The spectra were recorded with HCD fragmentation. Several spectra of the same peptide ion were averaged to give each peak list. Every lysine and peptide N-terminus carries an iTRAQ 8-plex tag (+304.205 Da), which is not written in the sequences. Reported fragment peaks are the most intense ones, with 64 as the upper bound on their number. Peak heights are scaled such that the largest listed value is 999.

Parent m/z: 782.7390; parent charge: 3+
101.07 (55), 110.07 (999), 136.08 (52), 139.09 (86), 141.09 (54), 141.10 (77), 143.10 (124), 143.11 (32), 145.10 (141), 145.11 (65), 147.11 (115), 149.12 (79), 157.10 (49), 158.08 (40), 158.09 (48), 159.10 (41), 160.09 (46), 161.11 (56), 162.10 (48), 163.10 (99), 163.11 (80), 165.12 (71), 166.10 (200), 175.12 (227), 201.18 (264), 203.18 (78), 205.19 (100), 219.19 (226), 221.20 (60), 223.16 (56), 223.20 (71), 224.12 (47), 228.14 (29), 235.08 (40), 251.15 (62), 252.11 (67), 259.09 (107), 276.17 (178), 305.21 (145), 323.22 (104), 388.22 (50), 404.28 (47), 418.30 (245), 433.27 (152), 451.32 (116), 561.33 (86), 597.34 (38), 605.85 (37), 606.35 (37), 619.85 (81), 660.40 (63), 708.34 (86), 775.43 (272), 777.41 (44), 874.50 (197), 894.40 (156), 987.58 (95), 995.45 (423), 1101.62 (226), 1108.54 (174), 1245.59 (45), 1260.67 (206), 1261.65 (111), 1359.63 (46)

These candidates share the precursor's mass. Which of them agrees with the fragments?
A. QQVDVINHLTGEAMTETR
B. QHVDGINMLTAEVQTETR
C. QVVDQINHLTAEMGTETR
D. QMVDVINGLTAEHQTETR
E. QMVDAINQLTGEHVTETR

Answer: A
Tally of matched b and y ions: 16 for A, 3 for B, 12 for C, 3 for D and 3 for E.

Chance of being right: 99%
Fragment annotation: y_1 175.12, y_2 276.17, y_6 708.34, y_8 894.40, y_9 995.45, y_10 1108.54, y_11 1245.59, y_12 1359.63, b_1 433.27, b_2 561.33, b_3 660.40, b_4 775.43, b_5 874.50, b_6 987.58, b_7 1101.62, b_8++ 619.85, y_1-NH3 158.09, int. HL-CO 223.16, int. NH-CO 224.12, int. QV 228.14, int. HL 251.15, int. NH 252.11, imm(Q) 101.07, imm(H) 110.07, tag ion 305.21